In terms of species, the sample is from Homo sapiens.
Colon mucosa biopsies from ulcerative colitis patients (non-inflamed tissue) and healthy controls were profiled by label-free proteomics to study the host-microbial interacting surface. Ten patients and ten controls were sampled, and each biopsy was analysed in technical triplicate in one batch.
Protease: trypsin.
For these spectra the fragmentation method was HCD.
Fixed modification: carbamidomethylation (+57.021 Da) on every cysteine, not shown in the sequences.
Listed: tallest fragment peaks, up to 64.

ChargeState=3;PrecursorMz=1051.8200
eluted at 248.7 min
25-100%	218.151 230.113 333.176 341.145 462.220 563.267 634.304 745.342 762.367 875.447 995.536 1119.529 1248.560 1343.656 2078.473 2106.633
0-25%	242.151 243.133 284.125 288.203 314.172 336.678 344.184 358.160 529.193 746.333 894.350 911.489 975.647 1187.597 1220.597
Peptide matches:
1. ALETQMEEMKTQLEELEDELQATEDAK isolated at M+1 [uncertain, 50%]
2. ALETQMEEMKTQ[+0.9840]LEELEDELQATEDAK [outside chance, 20%]
3. ALETQ[+0.9840]MEEMKTQLEELEDELQATEDAK [outside chance, 20%]
Source protein: Myosin-11 (MYH11, P35749)
Species: Homo sapiens
Fragment matches, taking the likeliest candidate: [(1119.53, "y10"), (634.30, "y6"), (563.27, "y5"), (762.37, "y7"), (1248.56, "y11"), (333.18, "y3"), (875.45, "y8"), (230.11, "int(TQ)"), (462.22, "y4"), (218.15, "y2"), (745.34, "y7-NH3"), (314.17, "b3"), (242.15, "int(QL)"), (243.13, "int(LE)"), (358.16, "int(LED)"), (344.18, "int(LET)")]